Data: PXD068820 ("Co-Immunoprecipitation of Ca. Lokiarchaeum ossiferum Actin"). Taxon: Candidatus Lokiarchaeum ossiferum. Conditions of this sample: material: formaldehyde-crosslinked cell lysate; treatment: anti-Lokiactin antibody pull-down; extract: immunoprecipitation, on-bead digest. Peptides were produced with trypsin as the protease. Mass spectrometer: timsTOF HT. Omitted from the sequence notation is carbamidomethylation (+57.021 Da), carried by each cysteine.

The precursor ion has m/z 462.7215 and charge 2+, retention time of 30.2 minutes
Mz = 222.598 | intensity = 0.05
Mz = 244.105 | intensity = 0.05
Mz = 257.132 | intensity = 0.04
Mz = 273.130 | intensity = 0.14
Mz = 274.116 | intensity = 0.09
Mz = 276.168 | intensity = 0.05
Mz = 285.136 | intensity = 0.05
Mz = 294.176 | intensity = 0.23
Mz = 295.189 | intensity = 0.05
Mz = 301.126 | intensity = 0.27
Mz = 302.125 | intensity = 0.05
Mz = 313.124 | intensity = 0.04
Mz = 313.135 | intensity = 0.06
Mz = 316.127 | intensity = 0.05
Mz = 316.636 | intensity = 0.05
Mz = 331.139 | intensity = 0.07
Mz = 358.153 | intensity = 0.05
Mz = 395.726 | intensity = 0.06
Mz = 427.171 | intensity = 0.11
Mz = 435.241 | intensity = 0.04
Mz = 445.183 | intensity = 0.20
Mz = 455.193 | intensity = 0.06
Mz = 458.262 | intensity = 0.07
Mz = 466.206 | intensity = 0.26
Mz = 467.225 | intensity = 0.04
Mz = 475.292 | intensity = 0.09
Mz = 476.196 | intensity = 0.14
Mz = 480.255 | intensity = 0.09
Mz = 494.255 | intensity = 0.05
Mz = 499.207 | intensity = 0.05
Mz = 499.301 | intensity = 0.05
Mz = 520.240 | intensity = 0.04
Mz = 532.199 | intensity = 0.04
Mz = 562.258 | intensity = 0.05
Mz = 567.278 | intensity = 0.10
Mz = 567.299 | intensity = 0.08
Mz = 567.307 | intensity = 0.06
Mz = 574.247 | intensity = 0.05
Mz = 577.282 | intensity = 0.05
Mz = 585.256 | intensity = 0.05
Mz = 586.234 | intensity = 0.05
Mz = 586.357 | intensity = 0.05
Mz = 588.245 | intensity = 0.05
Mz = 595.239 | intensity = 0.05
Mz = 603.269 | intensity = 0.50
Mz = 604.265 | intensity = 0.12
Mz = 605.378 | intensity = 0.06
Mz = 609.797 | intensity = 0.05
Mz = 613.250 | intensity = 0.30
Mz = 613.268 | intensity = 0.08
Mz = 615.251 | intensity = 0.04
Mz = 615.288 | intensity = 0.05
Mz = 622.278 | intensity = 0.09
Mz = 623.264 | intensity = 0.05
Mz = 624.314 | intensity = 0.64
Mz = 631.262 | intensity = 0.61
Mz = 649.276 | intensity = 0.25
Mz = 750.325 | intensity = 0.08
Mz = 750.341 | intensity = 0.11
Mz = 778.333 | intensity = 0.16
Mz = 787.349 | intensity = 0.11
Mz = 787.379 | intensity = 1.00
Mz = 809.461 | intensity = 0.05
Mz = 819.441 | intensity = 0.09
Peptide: HYGSWFK - 0.99
Mods: none
Calculated mass: 923.4290 Da
Matched intensity: 59%
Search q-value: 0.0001
Protein: Dihydromethanophenazine:CoB--CoM heterodisulfide reductase subunit D (NEF87_004857, A0ABY6HYH4)
Position in protein: 312-318
Taxon: Candidatus Lokiarchaeum
Peak assignments:
m/z 787.379: y6+
m/z 624.314: y5+
m/z 631.262: b5+
m/z 603.269: a5+
m/z 613.250: b5-H2O+
m/z 301.126: b2+
m/z 294.176: y2+
m/z 445.183: b4+
m/z 778.333: b6+
m/z 273.130: a2+
m/z 750.341: a6+
m/z 427.171: b4-H2O+
m/z 274.116: internal SW
m/z 480.255: y3+
m/z 567.299: y4+
m/z 331.139: internal GSW
m/z 358.153: b3+